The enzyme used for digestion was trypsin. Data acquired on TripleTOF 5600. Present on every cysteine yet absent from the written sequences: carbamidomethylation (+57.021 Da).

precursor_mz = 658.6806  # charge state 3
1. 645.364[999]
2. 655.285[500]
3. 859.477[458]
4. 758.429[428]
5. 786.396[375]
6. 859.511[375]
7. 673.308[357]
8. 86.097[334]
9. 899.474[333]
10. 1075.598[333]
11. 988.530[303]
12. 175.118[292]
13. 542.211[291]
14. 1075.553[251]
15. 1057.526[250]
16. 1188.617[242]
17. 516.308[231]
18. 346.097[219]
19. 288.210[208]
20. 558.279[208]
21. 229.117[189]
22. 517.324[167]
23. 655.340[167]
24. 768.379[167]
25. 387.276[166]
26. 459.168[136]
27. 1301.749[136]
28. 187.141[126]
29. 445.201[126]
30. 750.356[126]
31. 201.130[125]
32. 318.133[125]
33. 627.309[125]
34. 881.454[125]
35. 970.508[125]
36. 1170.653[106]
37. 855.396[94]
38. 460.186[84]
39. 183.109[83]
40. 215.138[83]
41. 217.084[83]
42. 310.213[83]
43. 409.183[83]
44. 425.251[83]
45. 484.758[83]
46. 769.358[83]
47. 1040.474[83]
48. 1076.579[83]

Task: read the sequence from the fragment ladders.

The precursor at m/z 658.6806, charge 3+, has a neutral mass of 1973.020 Da.

With water plus a proton (19.018) as the starting point, the y ladder from the C-terminus reads:
y1 175.118: +156.100 = R
y3 387.276: +212.158 = a gap consistent with L/I + V
y4 516.308: +129.032 = E
y5 645.364: +129.056 = E
y6 758.429: +113.065 = L/I
y7 859.477: +101.048 = T
y8 988.530: +129.053 = E
y9 1075.553: +87.023 = S
The whole peptide (MH+) lies 898.47 above the last y ion, matching an unresolved gap

The b ladder begins at 1.007 (a proton) and is read from the N-terminus:
b2 229.117: +228.110 = a gap consistent with D + L/I, or E + V, or M + P
b4 459.168: +230.051 = a mass that would fit D + D
b6 673.308: +214.140 = a gap consistent with L/I + T
b7 786.396: +113.088 = L/I
b8 899.474: +113.078 = L/I

That gives (228.110 Da)(230.051 Da)(214.140 Da)LLSETLEE(212.158 Da)R; these steps do not settle the rest. L = Leu or Ile.

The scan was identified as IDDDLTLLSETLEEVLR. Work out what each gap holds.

ID accounts for the 228.110 gap (calc. 228.111).
DD accounts for the 230.051 gap (calc. 230.054).
LT accounts for the 214.140 gap (calc. 214.132).
VL accounts for the 212.158 gap (calc. 212.152).
The whole peptide comes to 1973.020 Da, against 1973.020 measured.

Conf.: 0.99
Ion assignments:
86.097,imm L/I
175.118,y1+
215.138,int. LT
217.084,int. SE
229.117,b2+
387.276,y3+
459.168,b4+
516.308,y4+
645.364,y5+
655.285,b6-H2O+
673.308,b6+
758.429,y6+
768.379,b7-H2O+
786.396,b7+
859.477,y7+
881.454,b8-H2O+
899.474,b8+
970.508,y8-H2O+
988.530,y8+
1075.553,y9+
1170.653,y10-H2O+
1301.749,y11+